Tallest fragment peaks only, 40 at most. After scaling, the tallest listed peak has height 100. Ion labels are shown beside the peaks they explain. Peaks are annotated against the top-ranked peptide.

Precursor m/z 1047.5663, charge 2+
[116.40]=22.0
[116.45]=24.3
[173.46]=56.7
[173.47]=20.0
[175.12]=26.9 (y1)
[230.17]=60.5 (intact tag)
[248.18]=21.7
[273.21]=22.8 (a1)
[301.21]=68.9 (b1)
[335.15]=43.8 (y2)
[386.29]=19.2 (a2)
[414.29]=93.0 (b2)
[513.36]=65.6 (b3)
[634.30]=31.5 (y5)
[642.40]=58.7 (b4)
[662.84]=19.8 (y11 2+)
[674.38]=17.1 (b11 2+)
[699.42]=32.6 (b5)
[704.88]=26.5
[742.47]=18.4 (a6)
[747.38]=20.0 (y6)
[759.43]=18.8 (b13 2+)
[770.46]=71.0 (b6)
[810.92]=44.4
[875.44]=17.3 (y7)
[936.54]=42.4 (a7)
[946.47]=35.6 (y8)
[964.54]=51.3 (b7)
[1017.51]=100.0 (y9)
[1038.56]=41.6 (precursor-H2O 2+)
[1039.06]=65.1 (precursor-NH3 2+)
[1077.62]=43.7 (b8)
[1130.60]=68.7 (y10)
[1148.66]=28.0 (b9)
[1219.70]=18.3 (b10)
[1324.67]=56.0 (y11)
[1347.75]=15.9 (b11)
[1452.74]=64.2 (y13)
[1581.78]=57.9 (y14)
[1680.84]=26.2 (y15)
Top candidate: [TMT6plex]-ALVEGAH[Carbamidomethyl]LAAQLGLEC[Carbamidomethyl]R
Confidence: 90%
Not ruled out: none close
Elemental formula: C87[13C]4H153N26[15N]O27S
Theoretical neutral mass: 2093.1254 Da
Error: -3.5 ppm
Explained intensity: 87%
Protein: Glucoamylase (CTHT_0002240, G0RZA2)

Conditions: This one is from Thermochaetoides thermophila. Conditions of this sample: strain: CGMCC 3.17990; material: mycelium; medium: CCM medium; time: 3 days growth; temperature: 30, 50 and 55 °C mixed in one TMT set; fraction: 11. Digestion enzyme: trypsin. Which instrument and fragmentation? Q Exactive Plus and HCD.